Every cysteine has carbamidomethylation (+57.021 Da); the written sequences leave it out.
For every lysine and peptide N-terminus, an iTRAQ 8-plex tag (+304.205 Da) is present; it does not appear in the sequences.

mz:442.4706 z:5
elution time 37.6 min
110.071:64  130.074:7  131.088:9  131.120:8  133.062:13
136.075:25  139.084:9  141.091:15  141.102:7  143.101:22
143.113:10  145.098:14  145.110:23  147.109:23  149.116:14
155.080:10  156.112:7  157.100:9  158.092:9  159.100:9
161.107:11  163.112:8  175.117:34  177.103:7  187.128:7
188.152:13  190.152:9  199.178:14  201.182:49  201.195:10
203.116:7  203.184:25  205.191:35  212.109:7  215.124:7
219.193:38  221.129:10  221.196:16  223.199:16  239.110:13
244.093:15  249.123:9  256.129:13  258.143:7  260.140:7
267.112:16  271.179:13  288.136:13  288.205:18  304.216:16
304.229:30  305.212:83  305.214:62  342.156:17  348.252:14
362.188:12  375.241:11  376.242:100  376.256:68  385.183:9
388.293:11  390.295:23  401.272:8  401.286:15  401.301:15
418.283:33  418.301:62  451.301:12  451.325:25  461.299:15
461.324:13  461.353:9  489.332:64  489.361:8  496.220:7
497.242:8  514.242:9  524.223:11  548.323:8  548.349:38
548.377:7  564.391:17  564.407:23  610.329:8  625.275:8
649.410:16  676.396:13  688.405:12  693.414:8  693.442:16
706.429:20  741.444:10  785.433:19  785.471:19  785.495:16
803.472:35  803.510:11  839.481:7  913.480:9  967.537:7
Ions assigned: [(175.117, "y1"), (288.205, "y2"), (401.286, "y3"), (548.349, "y4"), (649.410, "y5"), (706.429, "y6"), (803.472, "y7"), (376.256, "b1"), (489.332, "b2"), (158.092, "y1-NH3"), (271.179, "y2-NH3"), (688.405, "y6-H2O"), (785.471, "y7-H2O"), (348.252, "a1"), (256.129, "internal-PGT"), (676.396, "internal-KDQ"), (305.212, "tag ion")]
Assignment: ALLKDQQPGTFLLR
How sure: 99%
Alternatives: none
Modified residues: only the fixed ones; Elemental formula: C87[13C]14H170N26[15N]2O26; Calculated monoisotopic mass: 2207.3251 Da; Error: -3.9 ppm; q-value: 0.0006

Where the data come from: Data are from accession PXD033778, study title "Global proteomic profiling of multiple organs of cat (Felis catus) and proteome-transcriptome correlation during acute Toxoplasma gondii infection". Species sampled: Felis catus. The sample: time: 7 days post-infection. The peptides come from proteins digested with trypsin. Acquisition instrument: TripleTOF 5600.